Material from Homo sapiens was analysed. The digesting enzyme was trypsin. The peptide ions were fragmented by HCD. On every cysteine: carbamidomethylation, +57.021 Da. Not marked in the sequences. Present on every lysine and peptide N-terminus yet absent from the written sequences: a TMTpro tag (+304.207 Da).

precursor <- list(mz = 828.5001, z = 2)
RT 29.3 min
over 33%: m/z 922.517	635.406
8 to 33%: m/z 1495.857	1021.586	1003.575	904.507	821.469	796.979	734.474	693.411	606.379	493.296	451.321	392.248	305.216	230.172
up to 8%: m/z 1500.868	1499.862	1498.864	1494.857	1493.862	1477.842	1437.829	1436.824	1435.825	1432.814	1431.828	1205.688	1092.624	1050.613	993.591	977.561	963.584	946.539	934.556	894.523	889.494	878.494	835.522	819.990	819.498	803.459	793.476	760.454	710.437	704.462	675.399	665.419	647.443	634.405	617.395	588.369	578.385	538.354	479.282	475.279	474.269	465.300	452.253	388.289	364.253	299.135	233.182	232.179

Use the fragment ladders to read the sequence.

The neutral mass of the precursor (m/z 828.5001, 2+) is 1654.986 Da.

The y series goes from the C-terminus, and its starting value is water plus a proton (19.018):
y1 451.321: +432.303 = K(+304.21)
y2 538.354: +87.033 = S
y3 635.406: +97.052 = P
y4 734.474: +99.068 = V
y5 835.522: +101.048 = T
y6 963.584: +128.062 = Q
y7 1050.613: +87.029 = S
MH+ minus the last y ion: 605.38 = a gap of unknown composition

b series from the N-terminal end, starting value H+ (1.007):
b1 392.248: +391.241 = S with the terminal +304.21
b2 493.296: +101.048 = T
b3 606.379: +113.083 = L/I
b4 693.411: +87.032 = S
b5 821.469: +128.058 = Q
b6 922.517: +101.048 = T
b7 1021.586: +99.069 = V
Gap between the last b ion and the whole peptide (MH+, less water): 616.40 = a gap of unknown composition

STLSQTVPSK, calculated mass 1654.975 Da, is the peptide that was matched. These steps cannot tell L from I.

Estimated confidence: probable
Marked peaks: y3 at 635.406, b6 at 922.517, b7 at 1021.586, b5 at 821.469, y1 at 451.321, b7-H2O at 1003.575, b3 at 606.379, b6-H2O at 904.507, b4 at 693.411, b2 at 493.296, y4 at 734.474, b1 at 392.248, cleaved tag at 305.216, a7 at 993.591, y5 at 835.522, a3 at 578.385, b5-H2O at 803.459, y7 at 1050.613, a6 at 894.523, y2 at 538.354, a5 at 793.476, b3-H2O at 588.369, b4-H2O at 675.399, y3-H2O at 617.395, precursor-NH3 2+ at 819.990, a1 at 364.253, y6 at 963.584, a4 at 665.419, precursor-H2O 2+ at 819.498, a2 at 465.300